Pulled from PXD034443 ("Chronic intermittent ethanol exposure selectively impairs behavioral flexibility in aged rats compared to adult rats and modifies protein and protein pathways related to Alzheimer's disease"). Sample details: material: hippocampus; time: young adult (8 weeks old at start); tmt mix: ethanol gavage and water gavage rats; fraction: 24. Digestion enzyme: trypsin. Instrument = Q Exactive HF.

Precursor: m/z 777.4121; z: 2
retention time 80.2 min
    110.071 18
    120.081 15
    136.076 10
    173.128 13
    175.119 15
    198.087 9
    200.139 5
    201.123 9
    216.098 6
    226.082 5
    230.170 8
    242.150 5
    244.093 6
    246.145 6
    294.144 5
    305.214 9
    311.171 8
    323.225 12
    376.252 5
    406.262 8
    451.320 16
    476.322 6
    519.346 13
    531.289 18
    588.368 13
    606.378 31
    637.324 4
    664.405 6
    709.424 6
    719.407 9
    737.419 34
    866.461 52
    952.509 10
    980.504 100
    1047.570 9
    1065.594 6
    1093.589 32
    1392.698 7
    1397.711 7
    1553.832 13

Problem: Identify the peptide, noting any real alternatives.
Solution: [TMTpro]-TLSMENIQSLN (99%)

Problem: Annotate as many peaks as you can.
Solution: 173.128 internal-LS-CO, 198.087 internal-QS-H2O, 201.123 internal-LS, 216.098 internal-QS, 226.082 internal-EN-H2O, 242.150 internal-IQ, 244.093 internal-EN, 246.145 y2, 305.214 cleaved tag, 406.262 b1, 519.346 b2, 588.368 b3-H2O, 606.378 b3, 709.424 a4, 719.407 b4-H2O, 737.419 b4, 866.461 b5, 952.509 a6, 980.504 b6, 1065.594 a7, 1093.589 b7

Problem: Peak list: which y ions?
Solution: y2.

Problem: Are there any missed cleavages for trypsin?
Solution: Count: 0.

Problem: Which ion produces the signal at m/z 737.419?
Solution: m/z 737.419 is due to b4, that is, the first 4 residues (TLSM), charge 1+.

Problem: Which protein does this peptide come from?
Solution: ERC protein 2 (Erc2, Q8K3M6), residues 43 to 53 (not unique: other genes encoding it, 3).